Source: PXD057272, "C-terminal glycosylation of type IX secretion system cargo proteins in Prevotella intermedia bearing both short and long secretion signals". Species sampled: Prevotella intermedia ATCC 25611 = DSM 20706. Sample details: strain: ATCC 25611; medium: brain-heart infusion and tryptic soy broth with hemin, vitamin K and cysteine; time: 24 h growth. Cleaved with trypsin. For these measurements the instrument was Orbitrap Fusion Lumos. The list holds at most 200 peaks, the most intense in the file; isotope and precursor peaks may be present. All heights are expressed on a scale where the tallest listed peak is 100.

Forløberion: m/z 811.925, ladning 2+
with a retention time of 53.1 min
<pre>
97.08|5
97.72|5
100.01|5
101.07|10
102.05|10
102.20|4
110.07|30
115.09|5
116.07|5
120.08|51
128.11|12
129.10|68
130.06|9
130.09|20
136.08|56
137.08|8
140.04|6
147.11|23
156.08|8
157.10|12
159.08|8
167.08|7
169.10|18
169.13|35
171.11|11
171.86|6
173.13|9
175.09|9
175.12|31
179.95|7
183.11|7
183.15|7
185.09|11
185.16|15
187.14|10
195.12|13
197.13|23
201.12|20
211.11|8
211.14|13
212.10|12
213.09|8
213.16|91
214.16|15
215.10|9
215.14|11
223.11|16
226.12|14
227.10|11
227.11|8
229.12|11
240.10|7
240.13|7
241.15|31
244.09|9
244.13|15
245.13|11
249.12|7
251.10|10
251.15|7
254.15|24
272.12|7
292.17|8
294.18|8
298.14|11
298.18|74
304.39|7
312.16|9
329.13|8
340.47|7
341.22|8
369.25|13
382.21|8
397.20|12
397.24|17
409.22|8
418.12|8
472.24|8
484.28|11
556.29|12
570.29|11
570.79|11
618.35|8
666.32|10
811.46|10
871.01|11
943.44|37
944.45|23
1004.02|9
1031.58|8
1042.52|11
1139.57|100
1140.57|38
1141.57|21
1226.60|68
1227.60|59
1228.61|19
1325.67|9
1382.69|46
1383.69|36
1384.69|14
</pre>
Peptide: (+26)-TIGVSPVGC(cam)AVFAYR 65%; something else 35%
Observed mass: 1621.835 Da
Matched peaks: 175.12 [y1], 409.22 [y3], 556.29 [y4], 943.44 [y8], 1042.52 [y9], 1139.57 [y10], 570.29 [y10 2+], 1226.60 [y11], 1325.67 [y12], 1382.69 [y13], 241.15 [b2], 298.18 [b3], 397.24 [b4], 484.28 [b5], 213.16 [a2], 369.25 [a4], 129.10 [internal-GV-CO], 157.10 [internal-GV], 167.08 [internal-SP-H2O], 169.13 [internal-PV-CO], 171.11 [internal-IG], 185.09 [internal-SP], 197.13 [internal-PV], 226.12 [internal-GVS-H2O], 244.13 [internal-GVS], 254.15 [internal-PVG], 120.08 [immonium F], 136.08 [immonium Y], 137.08 [immonium Y isotope], 214.16 [a2 isotope], 570.79 [y10 2+ isotope], 944.45 [y8 isotope], 1140.57 [y10 isotope], 1141.57 [y10 2nd isotope], 1227.60 [y11 isotope], 1228.61 [y11 2nd isotope], 1383.69 [y13 isotope], 1384.69 [y13 2nd isotope]